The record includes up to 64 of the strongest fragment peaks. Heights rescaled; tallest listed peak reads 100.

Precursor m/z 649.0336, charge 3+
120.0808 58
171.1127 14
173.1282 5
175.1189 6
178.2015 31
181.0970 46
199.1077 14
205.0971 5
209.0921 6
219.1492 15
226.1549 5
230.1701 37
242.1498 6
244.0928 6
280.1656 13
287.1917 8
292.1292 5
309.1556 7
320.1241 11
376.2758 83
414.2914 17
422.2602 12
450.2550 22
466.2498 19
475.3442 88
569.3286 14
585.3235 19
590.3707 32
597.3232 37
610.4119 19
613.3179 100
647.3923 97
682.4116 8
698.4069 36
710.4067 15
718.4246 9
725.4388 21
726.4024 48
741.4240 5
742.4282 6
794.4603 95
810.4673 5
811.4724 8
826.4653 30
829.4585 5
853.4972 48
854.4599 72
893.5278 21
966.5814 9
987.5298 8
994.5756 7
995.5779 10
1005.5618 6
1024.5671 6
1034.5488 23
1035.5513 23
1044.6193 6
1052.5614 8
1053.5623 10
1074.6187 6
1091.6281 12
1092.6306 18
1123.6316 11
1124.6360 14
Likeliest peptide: none found
Observed mass: 1944.079 Da

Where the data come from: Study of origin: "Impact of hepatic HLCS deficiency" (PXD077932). The sample analysed here came from Mus musculus. Sample details: run type: fraction series; material: liver; genotype: Hlcs floxed; time: 24 h fasted; tmt mix: eGFP-injected control and iCre-injected Hlcs liver knockout; fraction: 5. Proteolytic enzyme: trypsin. Instrument and fragmentation method: Orbitrap Fusion Lumos, HCD.